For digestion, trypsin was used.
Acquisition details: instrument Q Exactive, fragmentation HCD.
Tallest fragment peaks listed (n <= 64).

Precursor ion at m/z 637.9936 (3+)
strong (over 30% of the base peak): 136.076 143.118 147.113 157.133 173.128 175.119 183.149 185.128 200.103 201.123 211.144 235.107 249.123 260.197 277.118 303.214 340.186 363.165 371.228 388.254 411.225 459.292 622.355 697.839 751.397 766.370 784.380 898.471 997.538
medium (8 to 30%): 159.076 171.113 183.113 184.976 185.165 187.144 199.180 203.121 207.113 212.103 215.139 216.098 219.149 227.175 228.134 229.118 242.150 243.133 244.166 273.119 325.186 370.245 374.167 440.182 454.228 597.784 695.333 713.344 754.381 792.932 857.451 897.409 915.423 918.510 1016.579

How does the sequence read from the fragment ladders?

The precursor appears at m/z 637.9936 with charge 3+; its neutral mass is 1910.959 Da.

y-ion ladder, read starting at the C-terminus, from H2O plus a proton (19.018):
y1 147.113: +128.095 = K
y2 260.197: +113.084 = L/I
y3 388.254: +128.057 = Q
y4 459.292: +71.038 = A
y5 622.355: +163.063 = Y
y6 751.397: +129.042 = E
y7 898.471: +147.074 = F
y8 997.538: +99.067 = V
The whole peptide (MH+) lies 914.43 above the last y ion, matching a gap, not read here

In the b series, reading runs from the N-terminus and begins at a proton (1.007):
b2 159.076: +158.069 = perhaps A + S, or G + T (order unknown)
b3 273.119: +114.043 = N
b4 374.167: +101.048 = T
b ion 713.344: +339.177 = a gap, not read here
b ion 784.380: +71.036 = A
b ion 915.423: +131.043 = M

These singly charged ions give only part of the sequence: (158.069 Da)NT(339.177 Da)AMVFEYAQLK. Each L may be isoleucine.

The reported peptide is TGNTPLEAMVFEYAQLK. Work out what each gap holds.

TG accounts for the 158.069 gap (calc. 158.069).
PLE accounts for the 339.177 gap (calc. 339.179).
The whole peptide comes to 1910.945 Da, against 1910.959 measured.

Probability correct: 0.99
Marked peaks:
y1 147.113
y2 260.197
y3 388.254
y4 459.292
y5 622.355
y6 751.397
y7 898.471
y8 997.538
b2 159.076
b3 273.119
b4 374.167
b7 713.344
b8 784.380
b9 915.423
y3-H2O 370.245
y3-NH3 371.228
b7-H2O 695.333
b8-H2O 766.370
b9-H2O 897.409
int(PL-CO) 183.149
int(AQ) 200.103
int(YA-CO) 207.113
int(PL) 211.144
int(LE-CO) 215.139
int(NT) 216.098
int(YA) 235.107
int(QL) 242.150
int(LE) 243.133
int(FE-CO) 249.123
int(FE) 277.118
int(PLE) 340.186
int(YAQ) 363.165
int(PLEA) 411.225
int(FEY) 440.182
imm Y 136.076